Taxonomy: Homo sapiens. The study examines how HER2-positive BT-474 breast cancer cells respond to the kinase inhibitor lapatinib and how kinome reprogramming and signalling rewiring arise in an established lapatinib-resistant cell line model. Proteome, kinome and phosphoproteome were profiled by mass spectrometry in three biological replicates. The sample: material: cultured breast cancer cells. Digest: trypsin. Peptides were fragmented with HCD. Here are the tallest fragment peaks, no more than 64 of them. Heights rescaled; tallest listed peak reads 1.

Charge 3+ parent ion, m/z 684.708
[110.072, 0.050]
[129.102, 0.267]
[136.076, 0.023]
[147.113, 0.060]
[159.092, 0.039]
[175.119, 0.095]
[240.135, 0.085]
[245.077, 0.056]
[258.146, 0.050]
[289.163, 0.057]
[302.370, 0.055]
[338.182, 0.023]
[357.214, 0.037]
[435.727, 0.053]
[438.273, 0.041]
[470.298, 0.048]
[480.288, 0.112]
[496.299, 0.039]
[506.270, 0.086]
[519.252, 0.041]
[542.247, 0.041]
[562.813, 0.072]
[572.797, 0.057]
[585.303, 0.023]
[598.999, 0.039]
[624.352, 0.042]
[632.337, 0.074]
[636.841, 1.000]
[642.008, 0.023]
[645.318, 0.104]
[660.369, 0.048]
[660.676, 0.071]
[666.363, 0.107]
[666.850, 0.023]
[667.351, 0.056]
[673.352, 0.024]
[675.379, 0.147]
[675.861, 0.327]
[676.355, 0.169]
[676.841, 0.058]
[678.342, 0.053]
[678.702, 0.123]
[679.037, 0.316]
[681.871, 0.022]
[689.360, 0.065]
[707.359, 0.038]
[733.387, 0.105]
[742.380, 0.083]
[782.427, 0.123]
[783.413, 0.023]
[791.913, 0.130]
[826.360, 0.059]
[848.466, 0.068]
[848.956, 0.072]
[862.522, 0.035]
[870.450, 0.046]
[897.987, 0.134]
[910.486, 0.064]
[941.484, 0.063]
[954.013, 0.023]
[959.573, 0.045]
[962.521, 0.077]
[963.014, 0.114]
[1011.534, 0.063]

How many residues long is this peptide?
Its length is 18 residues.

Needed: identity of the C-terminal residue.
That is arginine (R).

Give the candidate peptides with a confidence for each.
KEVIVAKDEVAHTLTENR
Probability: 0.99
Other candidates: none in contention

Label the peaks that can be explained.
{"110.07": "imm(H)", "175.12": "y1", "240.14": "b2-H2O", "258.15": "b2", "289.16": "y2", "357.21": "b3", "435.73": "y7^2", "470.30": "b4", "519.25": "y4", "585.30": "y10^2", "599.00": "y16^3", "632.34": "y5", "642.01": "y17^3", "660.37": "b12^2", "678.70": "precursor-H2O^3", "679.04": "precursor-NH3^3", "733.39": "y6", "742.38": "y13^2", "783.41": "y14-NH3^2", "791.91": "y14^2", "848.47": "y15^2", "870.45": "y7", "897.99": "y16^2", "941.48": "y8", "954.01": "y17-NH3^2", "962.52": "y17^2"}